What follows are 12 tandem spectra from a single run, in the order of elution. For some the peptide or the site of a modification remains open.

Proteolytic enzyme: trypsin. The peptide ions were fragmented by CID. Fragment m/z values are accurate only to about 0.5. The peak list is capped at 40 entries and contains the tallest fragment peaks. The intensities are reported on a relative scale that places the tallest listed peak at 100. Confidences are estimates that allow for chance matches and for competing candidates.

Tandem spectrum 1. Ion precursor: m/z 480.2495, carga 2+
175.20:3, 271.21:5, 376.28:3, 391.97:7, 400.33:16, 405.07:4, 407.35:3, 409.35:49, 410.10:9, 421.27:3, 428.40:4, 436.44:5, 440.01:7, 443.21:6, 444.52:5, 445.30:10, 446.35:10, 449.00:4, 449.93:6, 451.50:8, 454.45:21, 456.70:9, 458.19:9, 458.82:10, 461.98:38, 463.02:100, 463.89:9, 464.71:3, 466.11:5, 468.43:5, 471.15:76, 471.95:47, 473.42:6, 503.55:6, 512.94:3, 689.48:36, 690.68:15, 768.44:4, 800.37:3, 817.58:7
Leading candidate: AAQGENTLR
Conf.: 98%
Alternatives: n/a
Theoretical neutral mass: 958.4832 Da | Precursor neutral mass: 958.484 Da
Annotated peaks: 175.20 -> y1, 400.33 -> y7-18^2, 409.35 -> y7^2, 471.15 -> prec-18^2, 503.55 -> y4, 689.48 -> y6, 690.68 -> y6 isotope, 768.44 -> b8-17, 817.58 -> y7

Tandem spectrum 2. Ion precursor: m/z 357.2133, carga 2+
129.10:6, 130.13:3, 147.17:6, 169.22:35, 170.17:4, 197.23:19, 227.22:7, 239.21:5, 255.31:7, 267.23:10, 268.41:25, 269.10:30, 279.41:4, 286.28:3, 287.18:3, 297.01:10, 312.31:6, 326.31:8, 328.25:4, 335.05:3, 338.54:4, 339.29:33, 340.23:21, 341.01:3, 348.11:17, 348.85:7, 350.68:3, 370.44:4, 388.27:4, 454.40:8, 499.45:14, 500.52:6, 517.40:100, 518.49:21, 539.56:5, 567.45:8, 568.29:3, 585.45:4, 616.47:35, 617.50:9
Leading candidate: no confident match
Precursor neutral mass: 712.412 Da

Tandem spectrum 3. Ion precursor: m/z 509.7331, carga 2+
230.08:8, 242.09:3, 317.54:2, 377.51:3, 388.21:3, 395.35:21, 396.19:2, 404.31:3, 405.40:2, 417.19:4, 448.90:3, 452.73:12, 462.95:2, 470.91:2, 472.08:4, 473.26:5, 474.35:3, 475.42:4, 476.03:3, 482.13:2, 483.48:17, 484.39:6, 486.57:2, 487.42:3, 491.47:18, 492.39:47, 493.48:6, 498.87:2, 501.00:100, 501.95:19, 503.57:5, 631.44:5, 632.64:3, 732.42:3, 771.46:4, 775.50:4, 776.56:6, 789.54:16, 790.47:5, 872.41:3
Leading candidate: NDGTEAFHK
Conf.: 99%
Alternatives: n/a
Theoretical neutral mass: 1017.4516 Da | Precursor neutral mass: 1017.452 Da
Annotated peaks: 230.08 -> b2, 388.21 -> b4, 395.35 -> y7^2, 452.73 -> y8^2, 501.00 -> prec-18^2, 631.44 -> y5, 632.64 -> y5 isotope, 732.42 -> y6, 771.46 -> y7-18, 789.54 -> y7, 790.47 -> y7 isotope, 872.41 -> b8

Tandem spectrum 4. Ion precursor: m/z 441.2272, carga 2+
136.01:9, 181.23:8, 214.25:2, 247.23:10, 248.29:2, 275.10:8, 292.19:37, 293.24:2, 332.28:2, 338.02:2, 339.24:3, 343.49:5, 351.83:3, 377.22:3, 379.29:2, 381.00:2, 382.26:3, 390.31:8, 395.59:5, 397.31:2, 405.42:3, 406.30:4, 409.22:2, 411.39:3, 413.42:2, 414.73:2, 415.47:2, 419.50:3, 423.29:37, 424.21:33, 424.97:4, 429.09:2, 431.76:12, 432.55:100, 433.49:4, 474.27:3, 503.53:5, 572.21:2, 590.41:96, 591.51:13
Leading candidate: YQSLNTR
Conf.: 85%
Alternatives: n/a
Theoretical neutral mass: 880.4403 Da | Precursor neutral mass: 880.440 Da
Annotated peaks: 275.10 -> b2-17, 292.19 -> b2, 379.29 -> b3, 390.31 -> y3, 432.55 -> prec-18^2, 474.27 -> b4-18, 590.41 -> y5, 591.51 -> y5 isotope

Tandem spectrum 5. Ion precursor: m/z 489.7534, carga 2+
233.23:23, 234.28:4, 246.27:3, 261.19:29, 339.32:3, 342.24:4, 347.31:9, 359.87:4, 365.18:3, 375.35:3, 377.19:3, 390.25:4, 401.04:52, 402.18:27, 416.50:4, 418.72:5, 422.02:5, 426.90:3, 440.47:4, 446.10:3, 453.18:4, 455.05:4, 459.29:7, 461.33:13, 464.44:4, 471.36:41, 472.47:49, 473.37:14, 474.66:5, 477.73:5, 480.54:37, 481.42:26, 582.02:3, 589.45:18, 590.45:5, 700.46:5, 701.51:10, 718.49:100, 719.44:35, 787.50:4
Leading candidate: FIEQNTAR
Conf.: 99%
Alternatives: n/a
Theoretical neutral mass: 977.4930 Da | Precursor neutral mass: 977.492 Da
Annotated peaks: 233.23 -> a2, 246.27 -> y2, 261.19 -> b2, 347.31 -> y3, 359.87 -> y6^2, 390.25 -> b3, 461.33 -> y4, 480.54 -> prec-18^2, 589.45 -> y5, 590.45 -> y5 isotope, 700.46 -> y6-18, 718.49 -> y6, 719.44 -> y6 isotope, 787.50 -> b7-17

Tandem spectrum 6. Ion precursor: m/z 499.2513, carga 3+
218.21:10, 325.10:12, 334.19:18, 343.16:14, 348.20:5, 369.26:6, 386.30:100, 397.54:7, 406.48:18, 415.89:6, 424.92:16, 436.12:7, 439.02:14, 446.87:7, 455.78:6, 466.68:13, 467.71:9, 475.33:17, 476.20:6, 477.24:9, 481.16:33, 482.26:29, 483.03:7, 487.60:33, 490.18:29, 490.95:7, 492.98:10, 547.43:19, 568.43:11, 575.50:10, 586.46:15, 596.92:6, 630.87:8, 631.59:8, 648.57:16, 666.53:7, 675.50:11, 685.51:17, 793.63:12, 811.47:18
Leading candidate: RAEGATVYTAEEAK
Conf.: 99%
Alternatives: n/a
Theoretical neutral mass: 1494.7314 Da | Precursor neutral mass: 1494.732 Da
Annotated peaks: 218.21 -> y2, 386.30 -> a4, 406.48 -> y7^2, 415.89 -> b8-18^2, 424.92 -> b8^2, 446.87 -> y8-18^2, 455.78 -> y8^2, 475.33 -> b9^2, 547.43 -> y5, 568.43 -> b6-18, 575.50 -> b11^2, 586.46 -> b6, 648.57 -> y6, 666.53 -> b13-18^2, 675.50 -> b13^2, 685.51 -> b7, 811.47 -> y7

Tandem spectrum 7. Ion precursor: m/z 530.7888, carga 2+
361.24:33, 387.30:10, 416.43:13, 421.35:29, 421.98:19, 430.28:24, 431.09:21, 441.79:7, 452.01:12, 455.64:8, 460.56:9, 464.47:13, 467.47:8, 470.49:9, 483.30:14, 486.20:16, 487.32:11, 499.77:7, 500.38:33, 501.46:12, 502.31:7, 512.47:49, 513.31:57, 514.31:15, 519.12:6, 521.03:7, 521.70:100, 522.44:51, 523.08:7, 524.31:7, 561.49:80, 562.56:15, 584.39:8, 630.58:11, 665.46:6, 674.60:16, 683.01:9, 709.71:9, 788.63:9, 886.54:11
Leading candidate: GTNNITVSVR
Conf.: 99%
Alternatives: n/a
Theoretical neutral mass: 1059.5673 Da | Precursor neutral mass: 1059.563 Da
Annotated peaks: 361.24 -> y3, 387.30 -> b4, 452.01 -> y8^2, 483.30 -> b5-17, 500.38 -> b5, 501.46 -> b5 isotope, 521.70 -> prec-18^2, 561.49 -> y5, 562.56 -> y5 isotope, 584.39 -> b6-17, 674.60 -> y6, 788.63 -> y7, 886.54 -> b9

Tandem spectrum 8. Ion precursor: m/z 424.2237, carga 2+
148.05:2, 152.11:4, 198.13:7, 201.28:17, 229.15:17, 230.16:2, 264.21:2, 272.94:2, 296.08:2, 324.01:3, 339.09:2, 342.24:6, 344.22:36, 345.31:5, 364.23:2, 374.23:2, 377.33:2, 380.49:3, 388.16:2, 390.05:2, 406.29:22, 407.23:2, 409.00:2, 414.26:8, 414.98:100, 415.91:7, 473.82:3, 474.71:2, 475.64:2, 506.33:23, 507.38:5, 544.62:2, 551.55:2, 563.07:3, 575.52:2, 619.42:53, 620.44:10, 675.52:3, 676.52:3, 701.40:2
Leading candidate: DLIEETK
Conf.: 55%
Alternatives: n/a
Precursor neutral mass: 846.433 Da
Annotated peaks: 201.28 -> a2, 229.15 -> b2, 342.24 -> b3, 414.98 -> prec-18^2, 506.33 -> y4, 507.38 -> y4 isotope, 619.42 -> y5, 620.44 -> y5 isotope, 701.40 -> b6

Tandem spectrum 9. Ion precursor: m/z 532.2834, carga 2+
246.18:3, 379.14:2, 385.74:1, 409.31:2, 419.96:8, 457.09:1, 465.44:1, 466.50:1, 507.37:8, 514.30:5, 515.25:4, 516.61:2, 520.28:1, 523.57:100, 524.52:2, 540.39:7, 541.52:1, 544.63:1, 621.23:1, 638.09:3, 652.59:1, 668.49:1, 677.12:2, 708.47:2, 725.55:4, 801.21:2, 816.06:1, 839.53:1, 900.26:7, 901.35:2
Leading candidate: QPLGQMYVK
Conf.: 99%
Alternatives: n/a
Theoretical neutral mass: 1062.5532 Da | Precursor neutral mass: 1062.552 Da
Annotated peaks: 246.18 -> y2, 409.31 -> y3, 419.96 -> y7^2, 507.37 -> b5-17, 523.57 -> prec-18^2, 540.39 -> y4, 541.52 -> y4 isotope, 708.47 -> y6-17, 725.55 -> y6

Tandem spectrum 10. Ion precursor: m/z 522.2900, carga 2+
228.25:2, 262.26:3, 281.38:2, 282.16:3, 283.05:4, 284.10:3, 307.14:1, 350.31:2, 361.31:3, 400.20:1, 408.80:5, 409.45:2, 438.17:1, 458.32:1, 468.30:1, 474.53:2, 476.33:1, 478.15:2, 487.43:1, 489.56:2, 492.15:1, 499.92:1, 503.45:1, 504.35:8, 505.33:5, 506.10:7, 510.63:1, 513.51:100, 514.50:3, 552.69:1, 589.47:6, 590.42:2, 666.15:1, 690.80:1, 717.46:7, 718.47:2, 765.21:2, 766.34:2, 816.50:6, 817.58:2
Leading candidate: QVVQDLVDK
Conf.: 99%
Alternatives: n/a
Theoretical neutral mass: 1042.5659 Da | Precursor neutral mass: 1042.565 Da
Annotated peaks: 262.26 -> y2, 361.31 -> y3, 408.80 -> y7^2, 513.51 -> prec-18^2, 589.47 -> y5, 590.42 -> y5 isotope, 717.46 -> y6, 718.47 -> y6 isotope, 816.50 -> y7, 817.58 -> y7 isotope

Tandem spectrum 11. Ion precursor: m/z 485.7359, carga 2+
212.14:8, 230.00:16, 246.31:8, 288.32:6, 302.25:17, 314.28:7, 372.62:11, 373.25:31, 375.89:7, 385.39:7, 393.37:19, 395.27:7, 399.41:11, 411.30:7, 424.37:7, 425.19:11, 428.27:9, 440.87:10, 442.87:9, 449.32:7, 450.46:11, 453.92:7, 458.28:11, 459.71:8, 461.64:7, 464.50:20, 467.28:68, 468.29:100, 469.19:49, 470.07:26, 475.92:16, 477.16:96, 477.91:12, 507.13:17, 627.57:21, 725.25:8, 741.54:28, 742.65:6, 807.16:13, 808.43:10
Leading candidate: DNNYAFVK
Conf.: 99%
Alternatives: n/a
Theoretical neutral mass: 969.4556 Da | Precursor neutral mass: 969.457 Da
Annotated peaks: 212.14 -> b2-18, 230.00 -> b2, 246.31 -> y2, 314.28 -> y5^2, 393.37 -> y3, 428.27 -> y7^2, 464.50 -> y4, 477.16 -> prec-18^2, 507.13 -> b4, 627.57 -> y5, 725.25 -> b6, 741.54 -> y6, 742.65 -> y6 isotope

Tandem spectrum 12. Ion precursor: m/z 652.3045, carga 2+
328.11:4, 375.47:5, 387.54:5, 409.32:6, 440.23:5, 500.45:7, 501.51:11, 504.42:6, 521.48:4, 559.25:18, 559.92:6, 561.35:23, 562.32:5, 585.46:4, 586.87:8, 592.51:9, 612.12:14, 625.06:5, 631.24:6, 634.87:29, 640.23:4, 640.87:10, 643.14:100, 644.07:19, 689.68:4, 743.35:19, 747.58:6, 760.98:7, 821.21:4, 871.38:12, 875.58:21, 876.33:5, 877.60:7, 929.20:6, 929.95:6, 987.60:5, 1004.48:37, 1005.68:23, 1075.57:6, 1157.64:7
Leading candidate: DAIEDAQGEVEK
Conf.: 99%
Alternatives: n/a
Theoretical neutral mass: 1302.5939 Da | Precursor neutral mass: 1302.594 Da
Annotated peaks: 375.47 -> y3, 504.42 -> y4, 559.25 -> y10^2, 561.35 -> y5, 562.32 -> y5 isotope, 643.14 -> prec-18^2, 743.35 -> b7, 875.58 -> y8, 987.60 -> y9-17, 1004.48 -> y9, 1005.68 -> y9 isotope, 1157.64 -> b11